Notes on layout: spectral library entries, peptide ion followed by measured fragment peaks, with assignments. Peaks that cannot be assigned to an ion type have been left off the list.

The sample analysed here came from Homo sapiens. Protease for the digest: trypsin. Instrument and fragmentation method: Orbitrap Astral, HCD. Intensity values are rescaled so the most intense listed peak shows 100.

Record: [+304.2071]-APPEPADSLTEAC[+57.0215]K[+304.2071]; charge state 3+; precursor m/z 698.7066
(169.097,10) int PA,(284.124,53) int PAD,(324.155,7) int PPE,(371.155,20) int PADS,
(376.251,100) b1,(451.319,40) y1,(473.302,10) b2,(492.242,8) int PPEPA,
(607.272,12) int PPEPAD,(611.349,61) y2,(682.387,34) y3,(811.429,28) y4,
(867.495,9) b6,(912.473,23) y5,(1051.541,11) b8-H2O,(1069.544,10) b8
Estimated confidence: confident

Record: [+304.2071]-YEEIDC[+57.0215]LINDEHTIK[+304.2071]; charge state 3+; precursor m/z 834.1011
(110.071,100) imm. H,(305.213,62) intact tag,(392.759,94) y4-H2O++,(451.320,89) y1,
(468.276,60) b1,(726.361,85) b3,(828.096,37) p-H2O+++,(839.442,68) b4,
(918.425,37) b12++,(954.483,76) b5,(1114.505,91) b6,(1227.588,41) b7
Estimated confidence: confident

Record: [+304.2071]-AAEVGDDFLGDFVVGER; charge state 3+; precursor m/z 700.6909
(120.081,100) imm. F,(175.120,12) y1,(288.082,14) int GDD,(305.215,9) intact tag,
(361.184,15) y3,(376.249,14) b1,(443.223,10) y4-NH3,(447.288,17) b2,
(576.335,60) b3,(675.398,25) b4,(706.388,30) y6,(821.418,11) y7,
(860.427,10) y8-H2O,(878.432,58) y8,(962.474,38) b7,(991.533,19) y9
Estimated confidence: confident

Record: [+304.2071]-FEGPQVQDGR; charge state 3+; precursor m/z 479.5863
(155.082,24) int GP,(158.092,18) y1-NH3,(175.119,13) y1,(226.118,15) int PQ,
(232.140,76) y2,(283.141,13) int GPQ,(305.214,18) intact tag,(330.139,10) y3-NH3,
(347.168,10) y3,(391.695,17) y7-NH3++,(452.282,86) b1,(458.196,20) y4-NH3,
(475.228,58) y4,(574.295,43) y5,(581.327,53) b2,(620.337,28) b3-H2O,
(638.347,100) b3,(685.328,30) y6-NH3,(702.354,15) y6,(835.459,10) a5,
(863.456,9) b5
Estimated confidence: confident